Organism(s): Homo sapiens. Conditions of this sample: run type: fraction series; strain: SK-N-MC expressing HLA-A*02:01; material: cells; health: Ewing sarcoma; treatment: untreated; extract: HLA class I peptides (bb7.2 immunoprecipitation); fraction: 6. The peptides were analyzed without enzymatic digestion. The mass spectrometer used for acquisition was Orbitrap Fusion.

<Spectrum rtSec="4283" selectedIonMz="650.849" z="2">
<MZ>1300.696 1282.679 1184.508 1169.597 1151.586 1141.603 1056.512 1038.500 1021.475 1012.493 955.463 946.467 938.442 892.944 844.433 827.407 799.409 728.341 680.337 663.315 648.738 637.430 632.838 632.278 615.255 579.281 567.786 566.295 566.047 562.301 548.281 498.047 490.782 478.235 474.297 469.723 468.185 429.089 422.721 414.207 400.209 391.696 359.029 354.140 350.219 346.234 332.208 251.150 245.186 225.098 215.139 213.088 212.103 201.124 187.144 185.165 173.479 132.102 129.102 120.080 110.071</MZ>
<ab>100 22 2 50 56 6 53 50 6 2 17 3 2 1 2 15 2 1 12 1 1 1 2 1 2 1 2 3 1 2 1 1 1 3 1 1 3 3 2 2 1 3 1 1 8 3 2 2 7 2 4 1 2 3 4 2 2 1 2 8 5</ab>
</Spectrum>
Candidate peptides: {"VIHSENFQTLL": "99%"}
Modified residues: none | Monoisotopic mass: 1299.6823 Da | Backbone bonds with an ion: 7 of 10 | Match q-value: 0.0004 | Protein's organism: Homo sapiens | Order taken from the database: V1-H3, S4-E5
Annotated peaks:
  110.071 Imm-H
  120.080 Imm-F
  132.102 y1
  185.165 a2
  187.144 internal-TL-CO
  215.139 internal-TL
  225.098 internal-HS
  245.186 y2
  251.150 internal-IH
  332.208 b3-H2O
  346.234 y3
  350.219 b3
  354.140 internal-HSE
  414.207 b7++
  468.185 internal-HSEN
  469.723 b8-NH3++
  474.297 y4
  478.235 b8++
  548.281 b5-H2O
  566.295 b5
  663.315 b6-NH3
  680.337 b6
  799.409 a7
  827.407 b7
  938.442 b8-NH3
  955.463 b8
  1038.500 b9-H2O
  1056.512 b9
  1141.603 a10
  1151.586 b10-H2O
  1169.597 b10
  1300.696 parent